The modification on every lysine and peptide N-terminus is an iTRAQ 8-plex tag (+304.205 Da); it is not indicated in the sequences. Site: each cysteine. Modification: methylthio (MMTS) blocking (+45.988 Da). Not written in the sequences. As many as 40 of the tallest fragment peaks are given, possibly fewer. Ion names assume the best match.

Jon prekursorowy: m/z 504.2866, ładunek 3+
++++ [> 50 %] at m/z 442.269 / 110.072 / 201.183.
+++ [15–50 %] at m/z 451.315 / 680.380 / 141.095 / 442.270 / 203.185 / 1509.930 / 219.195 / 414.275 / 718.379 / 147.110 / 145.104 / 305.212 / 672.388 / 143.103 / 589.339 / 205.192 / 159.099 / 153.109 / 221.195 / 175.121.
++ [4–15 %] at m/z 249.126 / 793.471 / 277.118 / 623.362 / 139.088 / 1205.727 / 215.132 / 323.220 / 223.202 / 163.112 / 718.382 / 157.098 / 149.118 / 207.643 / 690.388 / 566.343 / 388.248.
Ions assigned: 110.072 (imm H); 305.212 (tag ion); 414.275 (a1); 442.270 (b1); 451.315 (y1); 566.343 (y2); 589.339 (b2); 623.362 (y3); 680.380 (y4); 690.388 (a3); 718.382 (b3); 793.471 (y5)
Ranking:
  HFELGGDK (99%)
Modified residues: only the fixed ones
Formula: C54[13C]14H107N17[15N]2O19
Calculated mass: 1509.8401 Da
Share of listed intensity explained: 34%
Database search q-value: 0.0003

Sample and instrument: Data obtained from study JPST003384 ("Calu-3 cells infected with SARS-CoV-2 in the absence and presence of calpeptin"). Origin (species): Homo sapiens. The sample: strain: Calu-3; material: cells. Digestion was done with trypsin. Instrument used: TripleTOF 5600.